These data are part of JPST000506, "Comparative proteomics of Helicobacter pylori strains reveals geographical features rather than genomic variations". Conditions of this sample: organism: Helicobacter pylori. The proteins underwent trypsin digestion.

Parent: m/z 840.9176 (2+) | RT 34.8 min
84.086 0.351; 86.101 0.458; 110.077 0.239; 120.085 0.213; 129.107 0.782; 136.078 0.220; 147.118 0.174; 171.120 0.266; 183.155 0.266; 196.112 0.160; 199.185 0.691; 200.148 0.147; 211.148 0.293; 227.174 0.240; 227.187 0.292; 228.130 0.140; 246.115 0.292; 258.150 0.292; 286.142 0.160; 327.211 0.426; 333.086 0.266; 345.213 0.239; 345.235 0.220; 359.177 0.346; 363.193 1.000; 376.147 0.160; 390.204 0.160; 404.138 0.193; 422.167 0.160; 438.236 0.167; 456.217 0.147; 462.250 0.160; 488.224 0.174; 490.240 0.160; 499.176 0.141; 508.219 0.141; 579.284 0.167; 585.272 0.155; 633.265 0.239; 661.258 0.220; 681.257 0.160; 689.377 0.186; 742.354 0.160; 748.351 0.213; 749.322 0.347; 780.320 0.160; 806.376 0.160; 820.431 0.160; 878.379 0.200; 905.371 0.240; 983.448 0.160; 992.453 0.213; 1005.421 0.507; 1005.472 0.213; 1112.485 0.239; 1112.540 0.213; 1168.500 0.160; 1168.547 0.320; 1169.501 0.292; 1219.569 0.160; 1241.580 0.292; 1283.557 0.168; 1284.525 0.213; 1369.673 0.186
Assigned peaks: 147.12 [y1 +K]; 363.19 [y3 +SE]; 462.25 [y4 +V]; 689.38 [y6 +NL]; 820.43 [y7 +M]; 983.45 [y8 +Y]; 1112.54 [y9 +E]; 1241.58 [y10 +E]; 1369.67 [y11 +K]; 211.15 [b2 +IP]; 992.45 [b8]; 1219.57 [b10 +NL]; 258.15 [y2-18]; 488.22 [b8-17^2+]; 183.16 [a2]; 359.18 [MNL internal]; 748.35 [PTKEEY internal]; 136.08 [Imm-Y]
Match: IPTKEEYMNLVSEK 99%
Calculated monoisotopic mass: 1679.8440 Da
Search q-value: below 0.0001
Species: Helicobacter pylori
Neutral mass: 1679.821 Da